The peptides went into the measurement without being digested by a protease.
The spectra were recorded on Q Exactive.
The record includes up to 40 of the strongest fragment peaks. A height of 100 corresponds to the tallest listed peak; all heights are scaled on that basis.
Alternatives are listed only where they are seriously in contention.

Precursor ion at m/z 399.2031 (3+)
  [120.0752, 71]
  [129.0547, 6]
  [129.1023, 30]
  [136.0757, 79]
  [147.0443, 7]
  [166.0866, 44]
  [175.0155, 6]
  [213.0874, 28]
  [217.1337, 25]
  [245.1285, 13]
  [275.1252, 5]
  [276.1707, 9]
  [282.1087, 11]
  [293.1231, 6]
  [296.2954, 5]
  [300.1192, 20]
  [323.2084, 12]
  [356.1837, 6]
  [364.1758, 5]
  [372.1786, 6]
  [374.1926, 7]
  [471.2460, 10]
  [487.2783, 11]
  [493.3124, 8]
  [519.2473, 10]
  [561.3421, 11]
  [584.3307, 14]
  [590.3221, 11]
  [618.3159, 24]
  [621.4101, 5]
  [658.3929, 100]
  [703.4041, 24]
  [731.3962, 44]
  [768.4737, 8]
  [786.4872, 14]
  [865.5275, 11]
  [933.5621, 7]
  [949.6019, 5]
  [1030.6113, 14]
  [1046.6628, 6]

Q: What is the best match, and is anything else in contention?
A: FPHHVIPDSF, high

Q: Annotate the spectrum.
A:
y1+	166.0866
a2+	217.1337
b2+	245.1285
internal PDS-H2O	282.1087
internal PDS	300.1192
b3-H2O+	364.1758
internal PHH	372.1786
internal HHV	374.1926
internal PHHV	471.2460
internal HHVI	487.2783
b4+	519.2473
internal PHHVI	584.3307
a5+	590.3221
b5+	618.3159
a6+	703.4041
b6+	731.3962
Likely interfering peptide: YPFKPPKVAF [z=3] - y5+ 561.3421, y6+ 658.3929, y7+ 786.4872, y8+ 933.5621, y9+ 1030.6113